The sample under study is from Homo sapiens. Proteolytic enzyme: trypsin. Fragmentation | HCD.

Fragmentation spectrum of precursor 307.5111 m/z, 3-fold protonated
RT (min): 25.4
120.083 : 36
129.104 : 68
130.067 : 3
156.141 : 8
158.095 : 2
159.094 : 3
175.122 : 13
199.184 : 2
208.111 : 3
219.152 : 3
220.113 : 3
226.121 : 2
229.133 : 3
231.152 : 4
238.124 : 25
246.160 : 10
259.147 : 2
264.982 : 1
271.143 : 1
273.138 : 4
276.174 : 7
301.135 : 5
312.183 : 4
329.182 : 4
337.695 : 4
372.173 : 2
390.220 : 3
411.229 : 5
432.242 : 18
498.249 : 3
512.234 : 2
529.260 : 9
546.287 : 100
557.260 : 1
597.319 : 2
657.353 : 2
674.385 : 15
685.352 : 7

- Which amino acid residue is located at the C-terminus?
  R = arginine.

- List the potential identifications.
  VFKNWAR, 99%

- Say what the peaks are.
  m/z 120.08: imm(F)
m/z 158.10: y1-17
m/z 159.09: imm(W)
m/z 175.12: y1
m/z 208.11: y3-17^2+
m/z 219.15: a2
m/z 246.16: y2
m/z 273.14: int NW-28
m/z 276.17: int FK
m/z 301.14: int NW
m/z 329.18: b5-18^2+
m/z 337.70: y5^2+
m/z 372.17: int NWA
m/z 390.22: int FKN
m/z 411.23: y6^2+
m/z 432.24: y3
m/z 529.26: y4-17
m/z 546.29: y4
m/z 674.39: y5

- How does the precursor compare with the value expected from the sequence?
  Using the theoretical m/z of 307.5082, one obtains an error of +9.4 ppm.

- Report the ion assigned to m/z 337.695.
  m/z 337.695: y5^2+, the last 5 residues (KNWAR), charge 2+.

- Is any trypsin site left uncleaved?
  1, located after K3.

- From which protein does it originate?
  Alpha-N-acetylgalactosaminide alpha-2,6-sialyltransferase 5 (ST6GALNAC5, Q9BVH7), residues 303 to 309.